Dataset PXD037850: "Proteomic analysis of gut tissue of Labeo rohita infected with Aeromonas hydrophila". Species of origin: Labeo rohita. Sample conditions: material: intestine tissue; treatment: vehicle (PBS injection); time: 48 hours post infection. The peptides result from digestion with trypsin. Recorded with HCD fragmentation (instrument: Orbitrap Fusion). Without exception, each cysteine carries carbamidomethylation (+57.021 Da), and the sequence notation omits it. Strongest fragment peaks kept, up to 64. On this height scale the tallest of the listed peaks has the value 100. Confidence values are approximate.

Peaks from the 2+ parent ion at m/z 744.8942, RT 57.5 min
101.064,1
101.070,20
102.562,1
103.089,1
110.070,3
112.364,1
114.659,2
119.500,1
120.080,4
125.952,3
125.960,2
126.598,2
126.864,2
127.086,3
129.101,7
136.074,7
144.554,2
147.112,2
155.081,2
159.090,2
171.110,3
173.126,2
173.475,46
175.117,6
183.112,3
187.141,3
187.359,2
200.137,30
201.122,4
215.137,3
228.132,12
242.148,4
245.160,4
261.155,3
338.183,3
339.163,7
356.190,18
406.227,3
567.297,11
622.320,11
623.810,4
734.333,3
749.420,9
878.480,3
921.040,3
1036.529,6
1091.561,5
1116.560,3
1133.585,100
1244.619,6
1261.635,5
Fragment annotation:
101.070  imm. Q
127.086  internal PG-CO
136.074  imm. Y
155.081  internal PG
171.110  internal AV
175.117  y1
200.137  a2
228.132  b2
242.148  internal LQ
338.183  b3-H2O
339.163  b3-NH3
356.190  b3
567.297  y10²⁺
622.320  y11-H2O²⁺
749.420  y6
1036.529  y9
1116.560  y10-NH3
1133.585  y10
1244.619  y11-NH3
1261.635  y11
ID: NLQPGTEYQLAVR
Conf.: secure, 99%
Monoisotopic mass: 1487.7732 Da
Mass error: +0.4 ppm
Explained intensity: 68%
Bond coverage: 5 of 12
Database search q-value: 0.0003
Observed mass: 1487.774 Da
Residues whose order the peaks leave open: N1-L2, G5-E7, Y8-V12